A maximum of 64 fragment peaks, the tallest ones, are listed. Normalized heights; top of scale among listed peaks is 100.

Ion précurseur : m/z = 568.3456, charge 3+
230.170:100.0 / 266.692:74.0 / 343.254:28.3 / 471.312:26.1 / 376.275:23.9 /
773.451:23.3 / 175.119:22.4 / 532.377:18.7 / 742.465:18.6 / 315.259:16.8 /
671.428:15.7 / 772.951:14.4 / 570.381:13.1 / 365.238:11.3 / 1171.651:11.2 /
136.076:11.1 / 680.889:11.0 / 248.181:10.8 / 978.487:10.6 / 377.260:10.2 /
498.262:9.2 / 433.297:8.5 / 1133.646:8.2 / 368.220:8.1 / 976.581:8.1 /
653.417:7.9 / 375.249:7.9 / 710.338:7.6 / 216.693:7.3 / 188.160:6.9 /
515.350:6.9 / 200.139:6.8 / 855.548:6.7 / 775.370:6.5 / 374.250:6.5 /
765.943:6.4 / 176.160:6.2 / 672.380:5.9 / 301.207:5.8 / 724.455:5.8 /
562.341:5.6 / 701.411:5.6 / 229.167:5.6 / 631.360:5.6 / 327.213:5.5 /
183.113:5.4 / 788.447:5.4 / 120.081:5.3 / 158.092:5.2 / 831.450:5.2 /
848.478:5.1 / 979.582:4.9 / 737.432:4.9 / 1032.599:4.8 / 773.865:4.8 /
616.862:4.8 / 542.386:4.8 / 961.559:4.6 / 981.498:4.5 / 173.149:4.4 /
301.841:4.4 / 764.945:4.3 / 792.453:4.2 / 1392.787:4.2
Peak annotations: whole tag (230.170), y2²⁺ (266.692), b1 (343.254), b2 (471.312), y1 (175.119), y2 (532.377), b5 (742.465), a1 (315.259), b4 (671.428), b3 (570.381), b9 (1171.651), y10²⁺ (680.889), y8 (1133.646), b4-H2O (653.417), y2-NH3 (515.350), b6 (855.548), y10-NH3²⁺ (672.380), b5-H2O (724.455), parent-H2O³⁺ (562.341), y1-NH3 (158.092), y5-NH3 (831.450), y5 (848.478), y7 (1032.599), y9²⁺ (616.862), a3 (542.386), y6 (961.559)
Candidates, best first:
1) [TMT6plex]-IQVTALSNDK[TMT6plex]R - 0.99
Modifications: a TMT 6/10/11-plex tag on the N-terminus and a TMT 6/10/11-plex tag on K10 | Theoretical neutral mass: 1702.0143 Da | Share of listed intensity explained: 60% | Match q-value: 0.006 | Source protein: Paramyosin (A0A286QYA2)

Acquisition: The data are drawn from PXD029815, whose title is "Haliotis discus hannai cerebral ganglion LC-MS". Organism: Haliotis discus hannai. Conditions of this sample: run type: fraction series; material: cerebral ganglion; time of day: 00:00 (group D) and 12:00 (group L) mixed in TMT set. Protein cleavage by trypsin. Spectra from LTQ FT, fragmentation method HCD.